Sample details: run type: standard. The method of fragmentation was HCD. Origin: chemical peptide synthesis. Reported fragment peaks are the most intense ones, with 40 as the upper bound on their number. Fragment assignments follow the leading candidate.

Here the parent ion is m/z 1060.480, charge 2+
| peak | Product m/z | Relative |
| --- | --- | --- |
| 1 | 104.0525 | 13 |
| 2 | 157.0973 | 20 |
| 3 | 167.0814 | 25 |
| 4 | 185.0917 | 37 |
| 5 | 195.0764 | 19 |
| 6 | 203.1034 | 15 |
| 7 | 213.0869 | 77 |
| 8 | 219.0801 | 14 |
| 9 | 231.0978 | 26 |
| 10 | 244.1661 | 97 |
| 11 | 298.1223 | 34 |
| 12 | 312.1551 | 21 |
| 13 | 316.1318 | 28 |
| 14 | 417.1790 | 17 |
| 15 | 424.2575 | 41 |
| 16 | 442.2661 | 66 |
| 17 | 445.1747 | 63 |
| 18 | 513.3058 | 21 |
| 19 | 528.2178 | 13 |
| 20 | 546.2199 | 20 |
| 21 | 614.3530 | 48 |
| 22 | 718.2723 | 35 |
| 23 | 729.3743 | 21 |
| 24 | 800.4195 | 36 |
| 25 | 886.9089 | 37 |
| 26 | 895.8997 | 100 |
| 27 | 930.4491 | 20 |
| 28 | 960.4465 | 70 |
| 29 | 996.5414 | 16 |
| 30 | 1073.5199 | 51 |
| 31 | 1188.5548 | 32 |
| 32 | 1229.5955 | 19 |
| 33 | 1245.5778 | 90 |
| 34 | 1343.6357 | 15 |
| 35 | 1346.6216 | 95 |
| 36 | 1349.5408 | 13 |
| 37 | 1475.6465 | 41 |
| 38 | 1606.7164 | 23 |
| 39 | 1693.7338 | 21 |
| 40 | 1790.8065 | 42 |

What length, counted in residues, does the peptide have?
Length: 20 residues.

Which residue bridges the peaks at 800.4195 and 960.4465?
The two peaks differ by 160.0270; this matches cysteine (C) with carbamidomethylation, residue mass 160.0306.

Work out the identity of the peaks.
immonium M 104.0525; internal PS-CO 157.0973; internal PS-H2O 167.0814; internal PS 185.0917; a2 203.1034; b2-H2O 213.0869; internal SM 219.0801; b2 231.0978; y2 244.1661; internal PSM-H2O 298.1223; b3-H2O 312.1551; internal PSM 316.1318; y4-H2O 424.2575; y4 442.2661; internal PSME 445.1747; y5 513.3058; internal PSMET 546.2199; y6 614.3530; y7 729.3743; y8 800.4195; y17-H2O++ 886.9089; y17++ 895.8997; y9 960.4465; y10 1073.5199; y11 1188.5548; y12 1245.5778; y13 1346.6216; y14 1475.6465; y15 1606.7164; y16 1693.7338; y17 1790.8065

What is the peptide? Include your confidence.
ETVPSMETGDLC[+57.0215]ADTAPTPK
How sure: 0.99

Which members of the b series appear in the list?
b2.

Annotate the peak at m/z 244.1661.
At m/z 244.1661 the ion is y2, which denotes the last 2 residues (PK), charge 1+.

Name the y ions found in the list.
y2, y4, y5, y6, y7, y8, y9, y10, y11, y12, y13, y14, y15, y16 and y17.